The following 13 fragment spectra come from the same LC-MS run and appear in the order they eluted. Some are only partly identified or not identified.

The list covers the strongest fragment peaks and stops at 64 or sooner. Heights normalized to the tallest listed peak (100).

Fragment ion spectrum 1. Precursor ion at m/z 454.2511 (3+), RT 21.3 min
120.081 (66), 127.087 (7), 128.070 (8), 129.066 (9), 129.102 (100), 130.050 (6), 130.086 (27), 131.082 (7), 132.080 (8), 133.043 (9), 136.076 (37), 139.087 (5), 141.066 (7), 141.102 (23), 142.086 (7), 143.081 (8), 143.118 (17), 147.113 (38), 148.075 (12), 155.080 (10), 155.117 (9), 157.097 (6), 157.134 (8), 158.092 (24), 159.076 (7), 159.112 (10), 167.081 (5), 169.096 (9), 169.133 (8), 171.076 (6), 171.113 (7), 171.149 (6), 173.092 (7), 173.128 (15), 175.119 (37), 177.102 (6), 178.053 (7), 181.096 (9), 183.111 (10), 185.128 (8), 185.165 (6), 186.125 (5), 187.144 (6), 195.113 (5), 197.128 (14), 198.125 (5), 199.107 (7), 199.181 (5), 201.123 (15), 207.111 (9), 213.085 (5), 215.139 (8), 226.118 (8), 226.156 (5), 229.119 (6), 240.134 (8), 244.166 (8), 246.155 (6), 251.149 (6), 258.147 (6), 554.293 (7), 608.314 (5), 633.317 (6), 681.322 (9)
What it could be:
  KEKPAAVATAM(ox)AR isolated at M+1 [65%]
Peak identities:
ion	m/z
y1-NH3	158.092
y1	175.119
b2-H2O	240.134
y2	246.155
b2	258.147

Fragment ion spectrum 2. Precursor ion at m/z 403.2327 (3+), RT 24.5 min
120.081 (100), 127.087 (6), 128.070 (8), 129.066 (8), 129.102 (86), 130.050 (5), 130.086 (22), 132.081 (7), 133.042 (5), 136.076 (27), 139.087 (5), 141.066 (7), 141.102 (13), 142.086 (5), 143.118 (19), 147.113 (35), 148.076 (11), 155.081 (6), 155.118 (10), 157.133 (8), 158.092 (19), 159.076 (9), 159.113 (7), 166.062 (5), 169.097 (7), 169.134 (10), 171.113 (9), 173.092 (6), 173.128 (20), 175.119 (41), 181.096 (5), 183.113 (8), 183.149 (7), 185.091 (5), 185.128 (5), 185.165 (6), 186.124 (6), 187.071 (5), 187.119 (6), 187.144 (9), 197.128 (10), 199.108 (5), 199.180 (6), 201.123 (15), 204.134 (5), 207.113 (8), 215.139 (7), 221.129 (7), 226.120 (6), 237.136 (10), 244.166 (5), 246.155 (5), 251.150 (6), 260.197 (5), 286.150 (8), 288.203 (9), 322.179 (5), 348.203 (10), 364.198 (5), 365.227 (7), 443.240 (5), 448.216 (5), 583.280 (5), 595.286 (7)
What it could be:
  GEKLALDYGIK isolated at M+1 [45%]
  GEKLAIDYGIK isolated at M+1 [45%]
Peak identities (top candidate):
ion	m/z
y1-H2O	129.102
y1-NH3	130.086
imm Y	136.076
y1	147.113
a2	159.076
y3++	159.113
b2	187.071
y2	260.197
b7++	364.198

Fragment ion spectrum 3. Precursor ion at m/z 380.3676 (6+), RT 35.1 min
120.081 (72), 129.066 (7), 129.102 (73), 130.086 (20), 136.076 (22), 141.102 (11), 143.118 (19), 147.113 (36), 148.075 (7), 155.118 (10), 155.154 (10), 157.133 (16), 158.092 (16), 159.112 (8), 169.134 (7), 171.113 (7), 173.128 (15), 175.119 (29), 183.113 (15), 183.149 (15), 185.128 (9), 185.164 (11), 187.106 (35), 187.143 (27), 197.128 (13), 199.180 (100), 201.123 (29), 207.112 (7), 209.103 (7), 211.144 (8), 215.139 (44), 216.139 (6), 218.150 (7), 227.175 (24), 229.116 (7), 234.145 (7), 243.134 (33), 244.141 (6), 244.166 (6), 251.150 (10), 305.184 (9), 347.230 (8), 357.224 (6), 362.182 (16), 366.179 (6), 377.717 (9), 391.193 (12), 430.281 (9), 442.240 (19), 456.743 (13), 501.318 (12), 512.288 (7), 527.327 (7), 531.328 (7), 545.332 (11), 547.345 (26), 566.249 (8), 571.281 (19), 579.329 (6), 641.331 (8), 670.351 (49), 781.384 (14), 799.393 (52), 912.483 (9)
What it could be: no confident match

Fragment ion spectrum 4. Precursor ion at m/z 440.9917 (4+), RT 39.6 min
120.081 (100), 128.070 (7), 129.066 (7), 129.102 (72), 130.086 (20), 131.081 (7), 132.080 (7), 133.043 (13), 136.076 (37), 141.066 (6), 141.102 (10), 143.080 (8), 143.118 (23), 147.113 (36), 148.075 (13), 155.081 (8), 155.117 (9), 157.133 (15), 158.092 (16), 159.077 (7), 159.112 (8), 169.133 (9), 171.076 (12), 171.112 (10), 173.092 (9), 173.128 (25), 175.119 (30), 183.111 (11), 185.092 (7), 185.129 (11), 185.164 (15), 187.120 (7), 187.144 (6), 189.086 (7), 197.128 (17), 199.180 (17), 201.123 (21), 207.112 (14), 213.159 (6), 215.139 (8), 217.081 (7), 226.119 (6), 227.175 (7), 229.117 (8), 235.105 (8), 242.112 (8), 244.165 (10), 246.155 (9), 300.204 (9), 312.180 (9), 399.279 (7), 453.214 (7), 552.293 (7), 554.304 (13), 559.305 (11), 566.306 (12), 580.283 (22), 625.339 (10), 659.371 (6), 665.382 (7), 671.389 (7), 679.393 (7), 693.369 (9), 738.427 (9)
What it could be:
  ERSRVEPPAAAAPGVPR isolated at M+1 [60%]
Peak identities:
ion	m/z
y1-NH3	158.092
y1	175.119
y8	738.427

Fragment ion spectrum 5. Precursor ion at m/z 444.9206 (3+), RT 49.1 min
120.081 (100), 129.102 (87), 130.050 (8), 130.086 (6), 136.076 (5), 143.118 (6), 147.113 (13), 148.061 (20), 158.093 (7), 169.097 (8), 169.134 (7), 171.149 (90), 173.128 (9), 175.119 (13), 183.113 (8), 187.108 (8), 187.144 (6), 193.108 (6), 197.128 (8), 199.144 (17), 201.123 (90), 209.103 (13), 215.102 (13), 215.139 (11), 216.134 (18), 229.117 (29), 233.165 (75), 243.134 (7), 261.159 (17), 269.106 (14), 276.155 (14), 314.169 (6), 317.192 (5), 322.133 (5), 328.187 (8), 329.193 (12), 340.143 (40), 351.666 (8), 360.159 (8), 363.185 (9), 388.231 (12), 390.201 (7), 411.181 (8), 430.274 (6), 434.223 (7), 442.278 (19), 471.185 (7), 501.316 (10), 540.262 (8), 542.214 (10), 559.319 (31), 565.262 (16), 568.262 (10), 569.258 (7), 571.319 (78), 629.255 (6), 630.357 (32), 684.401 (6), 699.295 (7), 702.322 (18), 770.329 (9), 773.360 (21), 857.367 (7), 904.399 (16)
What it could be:
  ISQLEMARQKK isolated at M+1 [98%]
Modifications: none
Order not fixed by the main ion series: I1-S2, R8-K10
Peak identities:
ion	m/z
y1-H2O	129.102
y1-NH3	130.086
y1	147.113
a2	173.128
b2-H2O	183.113
b2	201.123
b3	329.193
b4	442.278
b5	571.319
b6	702.322
b7	773.360

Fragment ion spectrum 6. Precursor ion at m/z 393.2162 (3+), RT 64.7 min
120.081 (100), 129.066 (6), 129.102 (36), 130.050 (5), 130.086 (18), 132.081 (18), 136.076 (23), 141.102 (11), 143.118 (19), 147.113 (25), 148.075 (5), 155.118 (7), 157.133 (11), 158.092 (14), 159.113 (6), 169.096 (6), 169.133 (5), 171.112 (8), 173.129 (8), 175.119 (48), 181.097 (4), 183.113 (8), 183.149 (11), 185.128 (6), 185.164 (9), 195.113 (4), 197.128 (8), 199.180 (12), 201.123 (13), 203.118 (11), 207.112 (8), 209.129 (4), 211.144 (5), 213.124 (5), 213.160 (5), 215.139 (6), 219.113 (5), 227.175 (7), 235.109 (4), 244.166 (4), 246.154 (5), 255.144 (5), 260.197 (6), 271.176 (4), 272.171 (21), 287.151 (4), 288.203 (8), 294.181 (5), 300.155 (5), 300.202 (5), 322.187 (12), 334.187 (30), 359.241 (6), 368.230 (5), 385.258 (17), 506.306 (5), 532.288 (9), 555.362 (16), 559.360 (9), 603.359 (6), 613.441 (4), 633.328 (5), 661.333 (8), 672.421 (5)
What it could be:
  ASLRSQSEGLK isolated at M+2 [60%]
  ASLRSQ(deam)SEGLK isolated at M+1 [20%]
Peak identities (top candidate):
ion	m/z
y1-H2O	129.102
y1-NH3	130.086
y1	147.113
y3++	159.113
a3	244.166
y2	260.197
b3	272.171
y3-NH3	300.202
b6++	322.187
y6	661.333

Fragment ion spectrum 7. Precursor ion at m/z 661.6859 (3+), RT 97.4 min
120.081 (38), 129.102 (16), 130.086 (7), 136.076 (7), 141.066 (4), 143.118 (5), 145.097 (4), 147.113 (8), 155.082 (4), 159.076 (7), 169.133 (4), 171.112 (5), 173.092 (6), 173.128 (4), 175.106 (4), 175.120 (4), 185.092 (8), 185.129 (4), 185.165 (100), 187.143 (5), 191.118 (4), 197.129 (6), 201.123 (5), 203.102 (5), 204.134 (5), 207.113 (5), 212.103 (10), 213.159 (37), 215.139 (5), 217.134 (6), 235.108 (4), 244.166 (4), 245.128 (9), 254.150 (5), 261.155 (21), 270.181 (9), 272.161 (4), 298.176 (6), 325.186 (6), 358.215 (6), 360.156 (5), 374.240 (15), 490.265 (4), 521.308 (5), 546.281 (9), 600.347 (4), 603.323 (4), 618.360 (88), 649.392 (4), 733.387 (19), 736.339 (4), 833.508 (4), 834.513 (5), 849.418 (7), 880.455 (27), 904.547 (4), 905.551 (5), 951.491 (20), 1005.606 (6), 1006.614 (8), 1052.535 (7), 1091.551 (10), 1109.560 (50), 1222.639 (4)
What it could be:
  LFLAGYELTPTMRDINK isolated at M+1 [35%]
  LFLAGYELTPTMRDIN(deam)K [25%]
Peak identities (top candidate):
ion	m/z
imm F	120.081
y1-H2O	129.102
y1-NH3	130.086
imm Y	136.076
y1	147.113
y4++	245.128
b2	261.155
b3	374.240

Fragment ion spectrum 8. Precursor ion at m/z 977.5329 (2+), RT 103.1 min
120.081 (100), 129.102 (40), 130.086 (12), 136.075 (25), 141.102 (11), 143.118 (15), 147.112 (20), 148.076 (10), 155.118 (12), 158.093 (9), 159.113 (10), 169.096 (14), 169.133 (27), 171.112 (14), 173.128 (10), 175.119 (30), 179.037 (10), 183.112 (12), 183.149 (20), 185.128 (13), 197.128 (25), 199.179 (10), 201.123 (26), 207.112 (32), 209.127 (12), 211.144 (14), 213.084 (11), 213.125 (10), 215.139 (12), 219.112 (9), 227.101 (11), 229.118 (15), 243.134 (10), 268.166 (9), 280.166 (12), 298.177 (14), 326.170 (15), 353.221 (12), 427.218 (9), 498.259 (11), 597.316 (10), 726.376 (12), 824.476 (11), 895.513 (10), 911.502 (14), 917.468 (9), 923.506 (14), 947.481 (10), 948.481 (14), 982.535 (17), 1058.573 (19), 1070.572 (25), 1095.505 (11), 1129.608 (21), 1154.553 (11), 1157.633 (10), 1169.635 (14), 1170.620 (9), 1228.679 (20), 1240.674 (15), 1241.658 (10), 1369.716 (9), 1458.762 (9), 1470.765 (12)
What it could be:
  DLPVTEAVFSALVTGHARA [90%]
Modifications: none
Error: +9.9 ppm
Order not fixed by the main ion series: D1-L2, V4-A7, L12-A19
Peak identities:
ion	m/z
imm F	120.081
a2	201.123
b2	229.118
a3	298.177
b3	326.170
PVTE internal	427.218
PVTEA internal	498.259
PVTEAV internal	597.316
b7	726.376
y8	824.476
y9	895.513
y18-NH3++	911.502
y10	982.535
y11	1129.608
y12	1228.679

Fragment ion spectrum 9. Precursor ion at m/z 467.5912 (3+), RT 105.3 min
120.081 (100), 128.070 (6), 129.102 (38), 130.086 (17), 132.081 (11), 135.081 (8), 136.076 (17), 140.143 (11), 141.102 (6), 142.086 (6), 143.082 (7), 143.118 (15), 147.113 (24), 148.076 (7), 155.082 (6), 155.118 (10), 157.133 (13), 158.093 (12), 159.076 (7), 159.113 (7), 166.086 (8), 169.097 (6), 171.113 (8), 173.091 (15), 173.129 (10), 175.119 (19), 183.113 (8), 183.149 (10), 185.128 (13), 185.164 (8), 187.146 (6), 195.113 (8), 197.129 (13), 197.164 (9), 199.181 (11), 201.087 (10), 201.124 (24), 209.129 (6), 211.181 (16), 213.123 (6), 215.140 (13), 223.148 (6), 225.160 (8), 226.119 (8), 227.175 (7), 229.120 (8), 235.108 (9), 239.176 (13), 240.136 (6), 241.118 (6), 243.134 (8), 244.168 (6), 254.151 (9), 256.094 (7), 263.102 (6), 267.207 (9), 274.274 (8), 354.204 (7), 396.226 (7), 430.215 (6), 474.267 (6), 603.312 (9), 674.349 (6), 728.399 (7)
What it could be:
  KQRALEAELDAR isolated at M+1 [80%]
  KQ(deam)RALEAELDAR [10%]
Peak identities (top candidate):
ion	m/z
b2-H2O++	120.081
y1-NH3	158.093
y1	175.119
y4-NH3++	229.120
b2-NH3	240.136
b3-NH3	396.226
y4	474.267
y5	603.312
y6	674.349

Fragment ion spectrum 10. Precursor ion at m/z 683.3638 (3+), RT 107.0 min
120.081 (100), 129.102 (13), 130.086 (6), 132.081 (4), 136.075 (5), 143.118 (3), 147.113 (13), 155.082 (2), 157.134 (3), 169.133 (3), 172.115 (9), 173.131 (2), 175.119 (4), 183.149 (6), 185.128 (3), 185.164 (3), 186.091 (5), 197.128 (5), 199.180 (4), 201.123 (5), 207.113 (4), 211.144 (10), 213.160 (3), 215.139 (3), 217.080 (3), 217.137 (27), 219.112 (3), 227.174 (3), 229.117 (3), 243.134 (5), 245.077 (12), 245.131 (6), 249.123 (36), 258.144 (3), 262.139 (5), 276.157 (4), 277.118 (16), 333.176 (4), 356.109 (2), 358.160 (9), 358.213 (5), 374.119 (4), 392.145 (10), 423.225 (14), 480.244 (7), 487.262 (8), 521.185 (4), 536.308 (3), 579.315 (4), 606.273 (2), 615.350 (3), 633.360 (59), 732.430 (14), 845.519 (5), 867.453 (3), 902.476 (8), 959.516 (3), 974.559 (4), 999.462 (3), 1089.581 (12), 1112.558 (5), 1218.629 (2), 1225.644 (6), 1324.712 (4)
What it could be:
  MLAEDELRDAVLLVFAN(deam)K [90%]
Modifications: deamidation on N17
Error: +1.8 ppm
Order not fixed by the main ion series: M1-L2, A3-L13
Peak identities:
ion	m/z
imm F	120.081
y1-H2O	129.102
y1-NH3	130.086
y1	147.113
a2	217.137
b2	245.131
y2	262.139
y3	333.176
EDE-H2O internal	356.109
DEL internal	358.160
EDE internal	374.119
y4	480.244
y5	579.315
y11-NH3++	615.350
y16++	902.476

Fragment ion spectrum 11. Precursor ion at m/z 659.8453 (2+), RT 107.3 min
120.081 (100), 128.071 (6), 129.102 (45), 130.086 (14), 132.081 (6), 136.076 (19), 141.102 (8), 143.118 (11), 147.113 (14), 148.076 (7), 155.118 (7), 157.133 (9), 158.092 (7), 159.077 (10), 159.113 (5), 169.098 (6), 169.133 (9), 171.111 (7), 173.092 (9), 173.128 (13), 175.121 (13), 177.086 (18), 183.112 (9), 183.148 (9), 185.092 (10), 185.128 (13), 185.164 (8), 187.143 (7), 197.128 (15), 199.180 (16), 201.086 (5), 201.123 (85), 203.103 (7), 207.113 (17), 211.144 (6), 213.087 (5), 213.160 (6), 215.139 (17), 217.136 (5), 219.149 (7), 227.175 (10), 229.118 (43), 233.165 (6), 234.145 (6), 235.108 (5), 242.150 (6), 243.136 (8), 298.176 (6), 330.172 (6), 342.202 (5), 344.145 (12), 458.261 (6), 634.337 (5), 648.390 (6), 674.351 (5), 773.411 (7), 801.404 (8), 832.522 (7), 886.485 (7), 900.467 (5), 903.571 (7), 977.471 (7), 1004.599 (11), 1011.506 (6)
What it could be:
  DLLDDLKSELTG [85%]
Modifications: none
Error: +7.3 ppm
Order not fixed by the main ion series: D1-L2, D4-L6, K7-S8, E9-L10, T11-G12
Peak identities:
ion	m/z
y2-H2O	159.077
y2	177.086
a2	201.123
b2	229.118
b3	342.202
LDD internal	344.145
LKSE internal	458.261
y6	634.337
b8	900.467
y9	977.471
b9-H2O	1011.506

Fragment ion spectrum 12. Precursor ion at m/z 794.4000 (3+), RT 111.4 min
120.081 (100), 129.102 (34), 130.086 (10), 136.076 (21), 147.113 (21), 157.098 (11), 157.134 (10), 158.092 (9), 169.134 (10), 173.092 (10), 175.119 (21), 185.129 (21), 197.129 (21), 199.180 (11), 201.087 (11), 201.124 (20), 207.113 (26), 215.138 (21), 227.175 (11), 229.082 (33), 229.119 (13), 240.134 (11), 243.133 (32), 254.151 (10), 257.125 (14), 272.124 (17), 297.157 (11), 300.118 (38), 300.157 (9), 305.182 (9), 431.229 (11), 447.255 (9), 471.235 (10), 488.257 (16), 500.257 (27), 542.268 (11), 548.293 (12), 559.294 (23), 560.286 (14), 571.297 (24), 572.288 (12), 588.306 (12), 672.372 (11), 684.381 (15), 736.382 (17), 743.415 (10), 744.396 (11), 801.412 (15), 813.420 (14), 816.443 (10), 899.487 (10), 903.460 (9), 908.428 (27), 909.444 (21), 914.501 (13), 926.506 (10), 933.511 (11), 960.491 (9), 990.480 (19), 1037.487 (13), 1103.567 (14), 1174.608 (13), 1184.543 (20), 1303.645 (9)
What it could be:
  QRFQQHLEQEQWALQQQR [90%]
Modifications: none
Error: -0.1 ppm
Order not fixed by the main ion series: Q1-Q4, Q5-W12
Peak identities:
ion	m/z
imm F	120.081
y1-NH3	158.092
y1	175.119
y3	431.229
b4-H2O	542.268
y4	559.294
b4	560.286
y5	672.372
y6	743.415
b14-NH3++	903.460

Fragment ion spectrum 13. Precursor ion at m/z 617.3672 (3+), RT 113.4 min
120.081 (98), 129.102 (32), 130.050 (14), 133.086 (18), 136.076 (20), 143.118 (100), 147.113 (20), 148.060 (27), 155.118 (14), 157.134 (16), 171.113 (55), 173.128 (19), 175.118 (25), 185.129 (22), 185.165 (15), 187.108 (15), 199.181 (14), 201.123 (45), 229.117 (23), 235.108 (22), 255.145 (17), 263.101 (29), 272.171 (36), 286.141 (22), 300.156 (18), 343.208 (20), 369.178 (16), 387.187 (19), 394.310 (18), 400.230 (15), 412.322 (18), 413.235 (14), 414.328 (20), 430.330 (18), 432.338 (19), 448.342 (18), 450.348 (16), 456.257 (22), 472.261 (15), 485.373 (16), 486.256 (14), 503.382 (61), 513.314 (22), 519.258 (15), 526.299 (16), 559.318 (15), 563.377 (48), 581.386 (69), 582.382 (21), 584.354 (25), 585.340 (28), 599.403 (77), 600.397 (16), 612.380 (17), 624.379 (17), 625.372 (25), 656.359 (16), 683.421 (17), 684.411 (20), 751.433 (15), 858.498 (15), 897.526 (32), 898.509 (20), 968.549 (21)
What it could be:
  ALQASIVKLDQPANLLR [70%]
  GLGNLKILKNEVNGKPR [10%]
Peak identities (top candidate):
ion	m/z
a2	157.134
y1	175.118
b2	185.129
y14+++	513.314
b6	584.354
y11-NH3++	625.372
b7	683.421

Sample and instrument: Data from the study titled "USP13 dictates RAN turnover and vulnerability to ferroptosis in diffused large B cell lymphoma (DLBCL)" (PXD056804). The biological material was derived from Homo sapiens. The study sought substrates of the deubiquitinase USP13, which is implicated in diffuse large B cell lymphoma. HEK293T cells were transfected with empty vector or a USP13 plasmid, and label-free LC-MS/MS was used to find proteins upregulated by USP13 overexpression and proteins co-immunoprecipitated with USP13. Two replicate runs per condition are included. Recorded for this sample: strain: HEK293T; material: cells; genotype: empty vector; medium: DMEM with 10% fetal bovine serum; time: 48 h after transfection. Cleavage enzyme: trypsin. The instrument was Q Exactive, and the fragmentation method was HCD.